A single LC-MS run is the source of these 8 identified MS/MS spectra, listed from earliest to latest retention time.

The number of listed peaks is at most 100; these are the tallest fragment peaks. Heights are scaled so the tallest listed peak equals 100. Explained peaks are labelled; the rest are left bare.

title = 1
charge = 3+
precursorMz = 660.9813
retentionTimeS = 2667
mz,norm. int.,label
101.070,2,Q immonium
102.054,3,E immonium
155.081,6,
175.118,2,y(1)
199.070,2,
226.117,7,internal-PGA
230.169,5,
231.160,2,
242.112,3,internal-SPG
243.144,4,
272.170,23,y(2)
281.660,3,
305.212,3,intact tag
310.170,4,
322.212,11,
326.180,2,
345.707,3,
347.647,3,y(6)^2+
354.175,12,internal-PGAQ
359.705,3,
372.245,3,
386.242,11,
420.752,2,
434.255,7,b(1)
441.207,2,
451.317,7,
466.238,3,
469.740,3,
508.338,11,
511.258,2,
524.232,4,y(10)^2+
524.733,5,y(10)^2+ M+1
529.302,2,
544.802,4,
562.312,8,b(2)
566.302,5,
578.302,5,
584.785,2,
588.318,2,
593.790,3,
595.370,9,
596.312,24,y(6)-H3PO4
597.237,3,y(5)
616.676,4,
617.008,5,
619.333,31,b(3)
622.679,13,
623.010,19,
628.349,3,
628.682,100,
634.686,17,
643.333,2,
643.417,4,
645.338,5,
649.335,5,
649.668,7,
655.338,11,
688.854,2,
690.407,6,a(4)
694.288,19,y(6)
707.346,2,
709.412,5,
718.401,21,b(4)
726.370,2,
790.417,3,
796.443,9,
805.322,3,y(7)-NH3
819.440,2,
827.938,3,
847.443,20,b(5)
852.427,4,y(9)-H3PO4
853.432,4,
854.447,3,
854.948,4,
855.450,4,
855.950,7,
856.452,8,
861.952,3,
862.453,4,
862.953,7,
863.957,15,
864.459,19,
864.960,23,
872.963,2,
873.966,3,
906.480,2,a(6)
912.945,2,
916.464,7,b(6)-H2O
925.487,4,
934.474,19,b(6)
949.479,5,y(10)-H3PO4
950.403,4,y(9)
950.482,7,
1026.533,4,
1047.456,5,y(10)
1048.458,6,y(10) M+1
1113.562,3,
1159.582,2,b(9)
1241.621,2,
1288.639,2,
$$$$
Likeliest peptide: [TMTpro]-EQGVESPGAQPASS[Phospho]PR
Match probability: 0.85
Could also be: [TMTpro]-EQGVESPGAQPAS[Phospho]SPR [0.10]
Same sequence; the site is what is uncertain.
Modifications: a TMTpro tag on the N-terminus and phosphorylation on S14 | Elemental formula: C73[13C]7H131N22[15N]2O32P | Cleavages seen: 12 of 15

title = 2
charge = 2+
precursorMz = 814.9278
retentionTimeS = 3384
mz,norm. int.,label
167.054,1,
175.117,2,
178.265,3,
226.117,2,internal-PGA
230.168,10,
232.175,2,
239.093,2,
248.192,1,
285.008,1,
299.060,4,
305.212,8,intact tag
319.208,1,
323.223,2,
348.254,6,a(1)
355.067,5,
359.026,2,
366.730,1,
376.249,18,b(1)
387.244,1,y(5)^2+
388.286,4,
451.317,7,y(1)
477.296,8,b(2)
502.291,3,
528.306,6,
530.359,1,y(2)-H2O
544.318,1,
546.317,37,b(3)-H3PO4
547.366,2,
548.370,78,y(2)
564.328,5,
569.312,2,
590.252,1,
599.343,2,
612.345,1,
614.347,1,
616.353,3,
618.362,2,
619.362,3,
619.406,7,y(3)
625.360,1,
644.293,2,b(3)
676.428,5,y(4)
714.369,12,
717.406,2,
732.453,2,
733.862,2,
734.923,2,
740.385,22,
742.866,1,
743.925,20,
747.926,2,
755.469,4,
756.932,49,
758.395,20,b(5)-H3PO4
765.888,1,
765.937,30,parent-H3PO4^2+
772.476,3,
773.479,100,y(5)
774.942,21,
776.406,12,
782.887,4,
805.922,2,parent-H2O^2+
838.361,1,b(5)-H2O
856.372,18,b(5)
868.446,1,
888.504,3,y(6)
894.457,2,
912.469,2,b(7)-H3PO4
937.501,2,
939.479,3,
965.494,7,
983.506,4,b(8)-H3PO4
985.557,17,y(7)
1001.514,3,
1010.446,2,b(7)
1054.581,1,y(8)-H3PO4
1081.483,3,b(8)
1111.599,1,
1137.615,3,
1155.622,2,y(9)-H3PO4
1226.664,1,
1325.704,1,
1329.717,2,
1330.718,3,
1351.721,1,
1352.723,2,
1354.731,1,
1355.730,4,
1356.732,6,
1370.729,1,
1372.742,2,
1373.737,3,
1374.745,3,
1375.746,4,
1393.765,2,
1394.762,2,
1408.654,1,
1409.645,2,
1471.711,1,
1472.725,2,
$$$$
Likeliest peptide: [TMTpro]-ATS[Phospho]PDPGAPK[TMTpro]
Match probability: 0.99
Modifications: a TMTpro tag on the N-terminus, phosphorylation on S3 and a TMTpro tag on K10 | Elemental formula: C56[13C]14H116N13[15N]4O24P | Cleavages seen: 9 of 9 | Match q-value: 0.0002

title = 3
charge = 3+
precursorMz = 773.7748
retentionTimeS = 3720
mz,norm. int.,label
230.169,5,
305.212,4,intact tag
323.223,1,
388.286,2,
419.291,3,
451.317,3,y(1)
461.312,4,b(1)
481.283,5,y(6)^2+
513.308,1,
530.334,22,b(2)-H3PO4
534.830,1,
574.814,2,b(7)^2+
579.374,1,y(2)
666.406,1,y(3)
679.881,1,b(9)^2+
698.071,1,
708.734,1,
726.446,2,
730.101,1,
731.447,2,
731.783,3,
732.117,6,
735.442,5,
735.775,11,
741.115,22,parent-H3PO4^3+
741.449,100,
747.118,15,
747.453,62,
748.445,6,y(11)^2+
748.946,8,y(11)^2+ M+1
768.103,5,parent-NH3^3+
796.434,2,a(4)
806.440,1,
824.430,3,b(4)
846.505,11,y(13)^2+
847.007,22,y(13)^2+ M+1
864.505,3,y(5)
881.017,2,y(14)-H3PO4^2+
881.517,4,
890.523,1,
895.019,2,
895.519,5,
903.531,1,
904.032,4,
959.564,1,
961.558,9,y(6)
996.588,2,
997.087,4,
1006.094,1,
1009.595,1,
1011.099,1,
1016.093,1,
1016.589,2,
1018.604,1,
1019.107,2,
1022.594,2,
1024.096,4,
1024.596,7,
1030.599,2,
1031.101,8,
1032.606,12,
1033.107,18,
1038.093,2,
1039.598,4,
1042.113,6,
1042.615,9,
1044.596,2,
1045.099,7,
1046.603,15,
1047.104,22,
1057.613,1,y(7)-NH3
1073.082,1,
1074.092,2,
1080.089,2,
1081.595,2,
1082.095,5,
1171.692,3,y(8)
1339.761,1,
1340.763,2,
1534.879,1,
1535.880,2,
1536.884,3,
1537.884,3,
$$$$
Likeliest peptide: [TMTpro]-RS[Phospho]PVPARPLPPTSQK[TMTpro]
Match probability: 0.98
Modifications: a TMTpro tag on the N-terminus, phosphorylation on S2 and a TMTpro tag on K15 | Elemental formula: C88[13C]14H174N25[15N]4O29P | Cleavages seen: 9 of 14 | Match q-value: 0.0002

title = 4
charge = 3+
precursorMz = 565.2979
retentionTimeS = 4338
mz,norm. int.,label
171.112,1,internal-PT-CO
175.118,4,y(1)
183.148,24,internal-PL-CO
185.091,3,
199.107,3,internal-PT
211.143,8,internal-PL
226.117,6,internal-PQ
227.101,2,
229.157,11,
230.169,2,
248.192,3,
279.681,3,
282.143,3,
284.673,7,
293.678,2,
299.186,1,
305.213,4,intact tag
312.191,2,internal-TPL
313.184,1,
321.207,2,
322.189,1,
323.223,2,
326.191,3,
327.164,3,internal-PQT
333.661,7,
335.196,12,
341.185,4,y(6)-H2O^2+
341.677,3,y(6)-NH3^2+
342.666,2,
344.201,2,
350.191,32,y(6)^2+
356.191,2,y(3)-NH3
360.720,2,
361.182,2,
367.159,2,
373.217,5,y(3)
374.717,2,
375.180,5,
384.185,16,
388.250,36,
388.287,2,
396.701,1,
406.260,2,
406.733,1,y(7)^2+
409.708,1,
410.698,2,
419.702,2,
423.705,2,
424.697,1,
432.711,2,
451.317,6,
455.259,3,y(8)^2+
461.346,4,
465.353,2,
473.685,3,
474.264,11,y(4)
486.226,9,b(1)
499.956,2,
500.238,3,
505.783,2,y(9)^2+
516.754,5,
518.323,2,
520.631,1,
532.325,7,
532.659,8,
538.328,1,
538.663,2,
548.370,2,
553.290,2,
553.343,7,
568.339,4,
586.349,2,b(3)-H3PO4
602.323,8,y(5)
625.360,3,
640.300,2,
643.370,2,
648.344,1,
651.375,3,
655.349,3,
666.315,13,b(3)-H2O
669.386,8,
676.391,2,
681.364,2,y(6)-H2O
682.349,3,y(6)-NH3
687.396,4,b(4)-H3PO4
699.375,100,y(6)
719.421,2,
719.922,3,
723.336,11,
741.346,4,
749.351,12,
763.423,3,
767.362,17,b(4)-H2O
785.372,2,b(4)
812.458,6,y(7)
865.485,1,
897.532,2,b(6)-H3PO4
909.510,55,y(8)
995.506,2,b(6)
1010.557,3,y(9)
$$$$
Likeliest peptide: [TMTpro]-T[Phospho]PTTPLPQTPTR
Match probability: 0.99
Modifications: a TMTpro tag on the N-terminus and phosphorylation on T1 | Elemental formula: C65[13C]7H122N17[15N]2O25P | Cleavages seen: 9 of 11 | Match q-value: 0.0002

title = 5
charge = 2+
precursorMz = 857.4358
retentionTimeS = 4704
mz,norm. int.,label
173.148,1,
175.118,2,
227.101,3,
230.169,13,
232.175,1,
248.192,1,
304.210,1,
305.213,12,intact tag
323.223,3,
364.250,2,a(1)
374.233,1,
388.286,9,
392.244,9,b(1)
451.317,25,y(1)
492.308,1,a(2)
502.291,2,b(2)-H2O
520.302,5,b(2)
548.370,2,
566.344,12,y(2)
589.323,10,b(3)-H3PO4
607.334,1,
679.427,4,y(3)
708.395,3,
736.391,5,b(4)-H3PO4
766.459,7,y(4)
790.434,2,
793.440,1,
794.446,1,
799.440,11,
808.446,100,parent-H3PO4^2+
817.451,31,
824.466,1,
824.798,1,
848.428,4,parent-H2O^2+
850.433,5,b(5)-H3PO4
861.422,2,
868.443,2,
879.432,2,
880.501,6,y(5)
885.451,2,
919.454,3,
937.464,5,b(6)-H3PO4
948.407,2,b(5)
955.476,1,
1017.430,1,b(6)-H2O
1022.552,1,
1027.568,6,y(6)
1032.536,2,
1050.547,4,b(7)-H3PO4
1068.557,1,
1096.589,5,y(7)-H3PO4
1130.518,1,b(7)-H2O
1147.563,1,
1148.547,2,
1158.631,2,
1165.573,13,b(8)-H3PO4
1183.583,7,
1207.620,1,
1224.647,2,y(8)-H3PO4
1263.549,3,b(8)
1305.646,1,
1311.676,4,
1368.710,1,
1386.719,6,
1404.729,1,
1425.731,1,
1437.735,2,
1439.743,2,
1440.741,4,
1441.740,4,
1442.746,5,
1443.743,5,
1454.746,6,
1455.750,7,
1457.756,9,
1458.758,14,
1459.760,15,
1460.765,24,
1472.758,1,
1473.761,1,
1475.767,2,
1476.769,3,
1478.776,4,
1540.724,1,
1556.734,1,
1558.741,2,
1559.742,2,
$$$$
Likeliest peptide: [TMTpro]-SQS[Phospho]FNSIDK[TMTpro]
Match probability: 0.98
Modifications: a TMTpro tag on the N-terminus, phosphorylation on S3 and a TMTpro tag on K9 | Elemental formula: C59[13C]14H119N14[15N]4O26P | Cleavages seen: 8 of 8 | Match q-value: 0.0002

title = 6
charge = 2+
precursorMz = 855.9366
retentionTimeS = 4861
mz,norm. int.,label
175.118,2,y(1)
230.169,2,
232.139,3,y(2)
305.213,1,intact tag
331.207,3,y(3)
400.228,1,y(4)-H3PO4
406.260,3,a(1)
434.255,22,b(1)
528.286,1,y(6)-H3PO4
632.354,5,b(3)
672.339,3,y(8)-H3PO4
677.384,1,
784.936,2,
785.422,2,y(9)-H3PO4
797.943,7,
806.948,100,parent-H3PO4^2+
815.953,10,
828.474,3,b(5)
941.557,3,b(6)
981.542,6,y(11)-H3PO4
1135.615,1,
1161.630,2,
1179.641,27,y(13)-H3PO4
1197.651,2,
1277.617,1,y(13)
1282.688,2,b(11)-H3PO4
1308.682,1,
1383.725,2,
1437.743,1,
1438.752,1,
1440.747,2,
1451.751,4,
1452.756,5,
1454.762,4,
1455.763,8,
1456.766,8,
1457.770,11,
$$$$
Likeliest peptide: [TMTpro]-EPTPVLGSGAS[Phospho]VGR
Match probability: 0.95
Modifications: a TMTpro tag on the N-terminus and phosphorylation on S11 | Elemental formula: C64[13C]7H121N18[15N]2O26P | Cleavages seen: 7 of 13 | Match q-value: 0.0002

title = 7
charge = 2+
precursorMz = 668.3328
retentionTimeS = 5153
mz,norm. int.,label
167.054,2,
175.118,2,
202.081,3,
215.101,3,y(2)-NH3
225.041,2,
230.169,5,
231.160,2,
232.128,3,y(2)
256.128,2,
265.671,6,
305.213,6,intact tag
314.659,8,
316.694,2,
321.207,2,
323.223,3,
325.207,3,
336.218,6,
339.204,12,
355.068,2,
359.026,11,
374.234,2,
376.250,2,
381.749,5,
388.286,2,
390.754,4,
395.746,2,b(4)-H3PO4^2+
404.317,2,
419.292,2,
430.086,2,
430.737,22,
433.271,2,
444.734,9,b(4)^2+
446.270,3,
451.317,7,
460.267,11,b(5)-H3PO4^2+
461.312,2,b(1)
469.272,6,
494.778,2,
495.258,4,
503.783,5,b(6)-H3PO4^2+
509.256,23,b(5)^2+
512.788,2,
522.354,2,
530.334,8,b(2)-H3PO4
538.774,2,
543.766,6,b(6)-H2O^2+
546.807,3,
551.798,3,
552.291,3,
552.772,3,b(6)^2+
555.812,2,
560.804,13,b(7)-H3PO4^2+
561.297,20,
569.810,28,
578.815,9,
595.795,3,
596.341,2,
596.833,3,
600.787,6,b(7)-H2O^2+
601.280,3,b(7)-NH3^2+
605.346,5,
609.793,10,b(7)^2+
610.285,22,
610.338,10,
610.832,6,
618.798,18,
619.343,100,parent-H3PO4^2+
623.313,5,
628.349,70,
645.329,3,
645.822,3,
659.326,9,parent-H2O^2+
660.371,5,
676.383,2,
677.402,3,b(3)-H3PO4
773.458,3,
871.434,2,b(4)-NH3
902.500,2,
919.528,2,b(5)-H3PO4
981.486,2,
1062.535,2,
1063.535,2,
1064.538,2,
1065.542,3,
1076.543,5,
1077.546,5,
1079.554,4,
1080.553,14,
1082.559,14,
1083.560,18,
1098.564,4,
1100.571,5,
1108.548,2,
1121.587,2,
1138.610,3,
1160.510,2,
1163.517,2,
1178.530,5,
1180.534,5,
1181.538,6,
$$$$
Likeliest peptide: [TMTpro]-RS[Phospho]FIESNV
Match probability: 0.99
Modifications: a TMTpro tag on the N-terminus and phosphorylation on S2 | Elemental formula: C49[13C]7H92N13[15N]2O20P | Cleavages seen: 5 of 7 | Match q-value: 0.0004

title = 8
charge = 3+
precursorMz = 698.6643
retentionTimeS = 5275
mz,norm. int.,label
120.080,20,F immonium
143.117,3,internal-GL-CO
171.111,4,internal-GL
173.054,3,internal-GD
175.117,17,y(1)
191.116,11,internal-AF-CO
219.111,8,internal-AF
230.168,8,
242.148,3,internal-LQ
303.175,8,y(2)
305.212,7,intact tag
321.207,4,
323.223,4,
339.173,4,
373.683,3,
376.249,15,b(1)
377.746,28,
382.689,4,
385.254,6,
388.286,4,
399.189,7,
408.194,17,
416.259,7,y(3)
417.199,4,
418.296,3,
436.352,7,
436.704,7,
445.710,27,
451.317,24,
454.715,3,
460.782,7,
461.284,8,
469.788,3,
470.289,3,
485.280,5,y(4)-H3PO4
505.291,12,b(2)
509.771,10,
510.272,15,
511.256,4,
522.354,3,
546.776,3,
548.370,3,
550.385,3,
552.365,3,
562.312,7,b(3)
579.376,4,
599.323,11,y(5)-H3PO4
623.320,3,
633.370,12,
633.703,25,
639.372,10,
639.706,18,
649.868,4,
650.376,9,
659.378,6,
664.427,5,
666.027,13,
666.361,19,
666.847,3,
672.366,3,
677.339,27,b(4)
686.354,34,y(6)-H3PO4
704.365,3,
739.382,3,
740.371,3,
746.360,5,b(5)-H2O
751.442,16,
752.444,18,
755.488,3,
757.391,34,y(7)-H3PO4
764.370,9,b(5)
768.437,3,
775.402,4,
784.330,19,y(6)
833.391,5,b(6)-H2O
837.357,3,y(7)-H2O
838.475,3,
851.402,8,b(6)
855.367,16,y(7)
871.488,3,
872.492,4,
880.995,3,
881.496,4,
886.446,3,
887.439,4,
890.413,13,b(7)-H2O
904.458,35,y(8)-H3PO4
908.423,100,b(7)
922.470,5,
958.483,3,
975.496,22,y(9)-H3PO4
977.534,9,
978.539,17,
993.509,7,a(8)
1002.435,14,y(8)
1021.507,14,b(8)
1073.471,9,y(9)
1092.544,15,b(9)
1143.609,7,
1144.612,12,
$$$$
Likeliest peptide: [TMTpro]-AEGDSSGLAFASNS[Phospho]LQR
Match probability: 0.99
Modifications: a TMTpro tag on the N-terminus and phosphorylation on S14 | Elemental formula: C78[13C]7H138N23[15N]2O34P | Cleavages seen: 14 of 16

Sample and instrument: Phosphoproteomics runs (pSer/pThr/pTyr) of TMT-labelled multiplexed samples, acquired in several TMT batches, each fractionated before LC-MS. The proteins underwent trypsin digestion. Fragmentation by HCD.